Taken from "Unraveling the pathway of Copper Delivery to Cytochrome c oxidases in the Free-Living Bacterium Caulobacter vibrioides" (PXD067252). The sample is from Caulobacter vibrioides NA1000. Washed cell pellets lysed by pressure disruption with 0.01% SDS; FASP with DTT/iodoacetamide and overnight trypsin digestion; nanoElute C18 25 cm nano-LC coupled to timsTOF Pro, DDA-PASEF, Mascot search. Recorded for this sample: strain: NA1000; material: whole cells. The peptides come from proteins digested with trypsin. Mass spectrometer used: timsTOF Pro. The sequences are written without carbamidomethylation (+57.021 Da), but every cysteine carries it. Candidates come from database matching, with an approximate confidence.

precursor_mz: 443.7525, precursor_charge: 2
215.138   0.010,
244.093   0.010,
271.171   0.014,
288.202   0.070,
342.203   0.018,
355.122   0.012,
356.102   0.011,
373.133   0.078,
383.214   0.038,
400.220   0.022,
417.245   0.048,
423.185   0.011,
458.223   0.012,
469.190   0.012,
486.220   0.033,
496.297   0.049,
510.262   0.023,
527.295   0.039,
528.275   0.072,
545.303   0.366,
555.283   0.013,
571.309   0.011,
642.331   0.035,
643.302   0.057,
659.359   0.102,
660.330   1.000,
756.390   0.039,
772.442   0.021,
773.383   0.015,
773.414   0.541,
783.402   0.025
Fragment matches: 288.202 is y2 | 417.245 is y3 | 545.303 is y4 | 660.330 is y5 | 773.414 is y6 | 342.203 is b3 | 400.220 is y3-NH3 | 527.295 is y4-H2O | 528.275 is y4-NH3 | 643.302 is y5-NH3 | 756.390 is y6-NH3 | 244.093 is internal DQ | 355.122 is internal DQE-H2O | 373.133 is internal DQE | 486.220 is internal LDQE
Interpretation: ILDQEIR (high)
Molecular formula: C38H67N11O13
Theoretical neutral mass: 885.4920 Da
Error: -1.7 ppm
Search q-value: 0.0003
From protein: PspA/IM30 family regulatory protein (CCNA_02447, A0A0H3CC43)
Organism: Caulobacter vibrioides
Precursor neutral mass: 885.490 Da
Stretches of unproven order: I6-R7